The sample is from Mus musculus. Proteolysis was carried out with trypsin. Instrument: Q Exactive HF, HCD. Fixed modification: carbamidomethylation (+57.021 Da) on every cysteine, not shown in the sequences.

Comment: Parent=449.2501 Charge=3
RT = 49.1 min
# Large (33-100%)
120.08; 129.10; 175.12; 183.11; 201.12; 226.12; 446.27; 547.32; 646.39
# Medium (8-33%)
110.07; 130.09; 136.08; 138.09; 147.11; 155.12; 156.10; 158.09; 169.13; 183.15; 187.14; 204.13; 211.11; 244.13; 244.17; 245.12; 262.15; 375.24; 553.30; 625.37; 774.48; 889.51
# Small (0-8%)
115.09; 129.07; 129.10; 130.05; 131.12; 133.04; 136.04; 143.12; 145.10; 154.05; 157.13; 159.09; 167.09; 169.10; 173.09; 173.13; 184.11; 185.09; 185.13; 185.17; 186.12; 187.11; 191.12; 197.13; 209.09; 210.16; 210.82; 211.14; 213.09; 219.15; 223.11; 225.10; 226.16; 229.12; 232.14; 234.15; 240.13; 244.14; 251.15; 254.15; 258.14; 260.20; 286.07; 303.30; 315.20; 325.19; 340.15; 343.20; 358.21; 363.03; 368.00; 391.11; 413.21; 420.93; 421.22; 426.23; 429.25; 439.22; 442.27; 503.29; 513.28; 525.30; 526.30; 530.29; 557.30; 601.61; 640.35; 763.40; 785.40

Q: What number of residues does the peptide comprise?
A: 12 residues in total.

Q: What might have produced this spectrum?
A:
* EVEVDKVTALSR [99%]

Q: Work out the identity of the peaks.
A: 158.09: y1-17; 175.12: y1; 201.12: a2; 211.11: b2-18; 229.12: b2; 244.14: y2-18; 245.12: y2-17; 262.15: y2; 340.15: b3-18; 343.20: int(VDK); 358.21: y3-17; 375.24: y3; 429.25: y4-17; 439.22: b4-18; 442.27: int(VDKV); 446.27: y4; 530.29: y5-17; 547.32: y5; 646.39: y6; 774.48: y7; 889.51: y8

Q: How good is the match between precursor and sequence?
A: Calculated m/z: 449.2489; error: +2.7 ppm.

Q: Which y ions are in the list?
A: y1, y2, y3, y4, y5, y6, y7 and y8.

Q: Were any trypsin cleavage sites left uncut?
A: Uncut after K6; total 1.